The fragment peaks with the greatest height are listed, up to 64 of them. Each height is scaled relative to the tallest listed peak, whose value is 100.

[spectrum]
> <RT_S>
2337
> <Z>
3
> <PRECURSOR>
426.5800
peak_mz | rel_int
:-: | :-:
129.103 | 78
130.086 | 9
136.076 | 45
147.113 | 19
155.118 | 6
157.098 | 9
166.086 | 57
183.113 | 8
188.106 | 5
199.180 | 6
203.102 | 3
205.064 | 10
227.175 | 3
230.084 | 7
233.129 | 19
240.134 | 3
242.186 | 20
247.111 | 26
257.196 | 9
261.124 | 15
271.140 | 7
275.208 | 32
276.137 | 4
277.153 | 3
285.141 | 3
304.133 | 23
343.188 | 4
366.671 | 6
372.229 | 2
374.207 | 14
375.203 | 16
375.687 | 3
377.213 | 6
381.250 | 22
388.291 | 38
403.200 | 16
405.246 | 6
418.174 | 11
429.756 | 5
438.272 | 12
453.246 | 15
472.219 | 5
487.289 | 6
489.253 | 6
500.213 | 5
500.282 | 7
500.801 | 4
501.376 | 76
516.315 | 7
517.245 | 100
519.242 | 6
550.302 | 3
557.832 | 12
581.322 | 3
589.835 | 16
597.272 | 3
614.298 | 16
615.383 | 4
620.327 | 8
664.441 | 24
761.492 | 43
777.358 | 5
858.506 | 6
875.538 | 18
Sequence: VM(+15.99)GVNPYILKK, probability 99%
Formula: C59H100N14O15S
Error: -2.5 ppm
Explained intensity: 86%
Bond coverage: 10 of 10
Source protein: Ubiquinol-cytochrome c reductase complex assembly factor 1 (UQCC1, Q9NVA1)
Protein positions: 189-199
Species: Homo sapiens
Order not shown by the fragments: none
Peaks accounted for:
mz,ion
129.103,y1-18
130.086,y1-17
136.076,imm. Y
147.113,y1
157.098,GV internal
183.113,b2-64
199.180,IL-28 internal
205.064,M(+15.99)G internal
227.175,IL internal
233.129,PY-28 internal
240.134,b3-64
242.186,LK internal
247.111,b2
257.196,y2-18
261.124,PY internal
271.140,GVN internal
275.208,y2
276.137,a3
277.153,YI internal
304.133,b3
374.207,PYI internal
375.203,a4
381.250,y6(2+)
388.291,y3
403.200,b4
405.246,precursor-64(3+)
418.174,M(+15.99)GVN internal
429.756,y7-17(2+)
438.272,y7(2+)
453.246,b5-64
487.289,PYIL internal
489.253,a5
500.213,b5-17
501.376,y4
516.315,y9(2+)
517.245,b5
550.302,b6-64
557.832,y10-64(2+)
581.322,y10-17(2+)
589.835,y10(2+)
597.272,b6-17
614.298,b6
615.383,PYILK internal
664.441,y5
761.492,y6
777.358,b7
858.506,y7-17
875.538,y7

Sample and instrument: organism=Homo sapiens. For digestion, trypsin was used. Fragmented by HCD.